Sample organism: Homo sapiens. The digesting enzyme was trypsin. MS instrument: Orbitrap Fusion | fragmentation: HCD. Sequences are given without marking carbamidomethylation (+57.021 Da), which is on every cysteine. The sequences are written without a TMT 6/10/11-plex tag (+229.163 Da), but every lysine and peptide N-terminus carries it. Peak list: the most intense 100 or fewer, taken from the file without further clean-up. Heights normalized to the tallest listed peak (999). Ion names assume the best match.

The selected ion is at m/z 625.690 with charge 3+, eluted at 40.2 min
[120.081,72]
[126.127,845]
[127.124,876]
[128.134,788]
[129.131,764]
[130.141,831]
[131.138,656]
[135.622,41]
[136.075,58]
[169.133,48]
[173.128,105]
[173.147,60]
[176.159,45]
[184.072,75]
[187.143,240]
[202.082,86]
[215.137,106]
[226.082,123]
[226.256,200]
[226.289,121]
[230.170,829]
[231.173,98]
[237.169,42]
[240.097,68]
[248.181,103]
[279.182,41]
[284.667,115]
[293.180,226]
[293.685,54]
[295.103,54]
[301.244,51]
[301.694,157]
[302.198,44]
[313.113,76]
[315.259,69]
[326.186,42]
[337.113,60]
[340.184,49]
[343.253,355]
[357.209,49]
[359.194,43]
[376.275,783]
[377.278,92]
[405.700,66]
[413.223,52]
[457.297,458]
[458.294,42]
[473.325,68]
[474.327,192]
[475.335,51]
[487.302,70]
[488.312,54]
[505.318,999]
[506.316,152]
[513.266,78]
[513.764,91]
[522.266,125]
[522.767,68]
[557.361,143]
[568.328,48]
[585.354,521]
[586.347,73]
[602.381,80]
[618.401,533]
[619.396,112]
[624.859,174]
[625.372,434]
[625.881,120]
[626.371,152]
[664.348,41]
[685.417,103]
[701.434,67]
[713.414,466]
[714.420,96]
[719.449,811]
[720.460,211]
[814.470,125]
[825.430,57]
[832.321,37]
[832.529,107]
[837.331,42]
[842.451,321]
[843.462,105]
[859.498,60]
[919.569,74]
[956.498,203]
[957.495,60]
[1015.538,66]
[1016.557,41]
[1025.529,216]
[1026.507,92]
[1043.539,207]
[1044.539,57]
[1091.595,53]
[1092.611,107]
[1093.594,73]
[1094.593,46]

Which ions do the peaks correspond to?
376.275 → y(1) +K
505.318 → y(2) +E
618.401 → y(3) +L
719.449 → y(4) +T
832.529 → y(5) +L
919.569 → y(6) +S
343.253 → b(1) +I
457.297 → b(2) +N
585.354 → b(3) +Q
713.414 → b(4) +Q
842.451 → b(5) +E
956.498 → b(6) +N
1043.539 → b(7) +S
487.302 → y(2)-H2O
701.434 → y(4)-H2O
568.328 → b(3)-NH3
825.430 → b(5)-NH3
1025.529 → b(7)-H2O
1026.507 → b(7)-NH3
315.259 → a(1)
557.361 → a(3)
685.417 → a(4)
1015.538 → a(7)
184.072 → internal-NS-H2O
187.143 → internal-LT-CO
202.082 → internal-NS
215.137 → internal-LT
230.170 → cleaved tag
126.127 → tag reporter
127.124 → tag reporter
128.134 → tag reporter
129.131 → tag reporter
130.141 → tag reporter
131.138 → tag reporter
231.173 → cleaved tag 13C
377.278 → y(1) 13C
714.420 → b(4) 13C
957.495 → b(6) 13C
1044.539 → b(7) 13C

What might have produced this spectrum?
INQQENSLTLEK
Est. probability: 0.99